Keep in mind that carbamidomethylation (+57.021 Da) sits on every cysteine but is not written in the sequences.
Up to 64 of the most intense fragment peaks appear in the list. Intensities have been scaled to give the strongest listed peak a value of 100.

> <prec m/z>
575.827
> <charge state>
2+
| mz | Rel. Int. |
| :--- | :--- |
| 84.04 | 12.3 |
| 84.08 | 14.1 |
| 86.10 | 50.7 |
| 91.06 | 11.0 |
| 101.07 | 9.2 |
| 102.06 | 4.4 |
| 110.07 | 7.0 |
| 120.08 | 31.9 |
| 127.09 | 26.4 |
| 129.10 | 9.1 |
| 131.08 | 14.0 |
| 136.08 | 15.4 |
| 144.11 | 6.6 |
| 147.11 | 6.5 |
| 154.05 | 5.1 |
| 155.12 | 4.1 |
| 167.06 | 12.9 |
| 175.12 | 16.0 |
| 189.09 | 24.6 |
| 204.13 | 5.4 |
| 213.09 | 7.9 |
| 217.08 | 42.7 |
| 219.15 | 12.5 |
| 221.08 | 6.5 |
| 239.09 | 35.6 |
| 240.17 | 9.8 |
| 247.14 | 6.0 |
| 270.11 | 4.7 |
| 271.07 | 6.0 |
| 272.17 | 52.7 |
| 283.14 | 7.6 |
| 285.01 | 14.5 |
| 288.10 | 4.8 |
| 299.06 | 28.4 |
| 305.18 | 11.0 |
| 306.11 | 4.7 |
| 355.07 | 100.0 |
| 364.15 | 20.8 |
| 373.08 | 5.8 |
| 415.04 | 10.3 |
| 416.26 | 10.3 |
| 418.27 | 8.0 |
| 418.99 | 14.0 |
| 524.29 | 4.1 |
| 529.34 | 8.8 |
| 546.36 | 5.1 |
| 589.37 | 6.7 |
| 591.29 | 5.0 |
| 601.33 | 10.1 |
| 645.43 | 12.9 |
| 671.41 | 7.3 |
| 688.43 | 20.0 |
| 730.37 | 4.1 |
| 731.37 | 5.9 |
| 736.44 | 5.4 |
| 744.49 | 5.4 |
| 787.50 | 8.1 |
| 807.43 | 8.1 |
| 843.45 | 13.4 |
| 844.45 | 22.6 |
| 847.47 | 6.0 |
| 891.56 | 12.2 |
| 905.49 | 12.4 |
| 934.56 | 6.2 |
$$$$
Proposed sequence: SEFVVK(+43.01)ITGK
Confidence in the match: fairly confident, 90%
Mods: carbamylation on K6 | Chemical formula: C52H87N13O16 | Theoretical neutral mass: 1149.6394 Da | Share of listed intensity explained: 31% | Bond coverage: 8 of 9 | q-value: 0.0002 | Source protein: Aspartate--tRNA(Asp/Asn) ligase (aspS, Q51422) | Location: 66-75 | Species: Pseudomonas aeruginosa | Observed mass: 1149.639 Da
What each peak is: y1 +K at 147.11 | y2 +G at 204.13 | y3 +T at 305.18 | y4 +I at 418.27 | y5 +K(+43.01) at 589.37 | y6 +V at 688.43 | y7 +V at 787.50 | b2 +SE at 217.08 | b3 +F at 364.15 | y1-H2O at 129.10 | y6-NH3 at 671.41 | a2 at 189.09 | Imm-E-H2O at 84.04 | Imm-K-NH3 at 84.08 | Imm-L/I at 86.10 | Imm-E at 102.06 | Imm-F at 120.08

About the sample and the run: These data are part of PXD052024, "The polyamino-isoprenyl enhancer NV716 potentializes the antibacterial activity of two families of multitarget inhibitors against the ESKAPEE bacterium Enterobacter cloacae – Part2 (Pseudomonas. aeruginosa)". Source organism: Pseudomonas aeruginosa BWHPSA046. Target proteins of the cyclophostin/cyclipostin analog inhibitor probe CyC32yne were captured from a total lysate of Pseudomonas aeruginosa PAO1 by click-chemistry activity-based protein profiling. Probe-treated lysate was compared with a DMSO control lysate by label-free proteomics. Recorded for this sample: strain: PAO1; material: total cell lysate; extract: streptavidin enrichment of desthiobiotin-clicked proteins. The protein sample was treated with trypsin for digestion. The instrument was Q Exactive Plus. Multiply charged fragments may be listed at their singly charged m/z, since the data were charge-deconvoluted.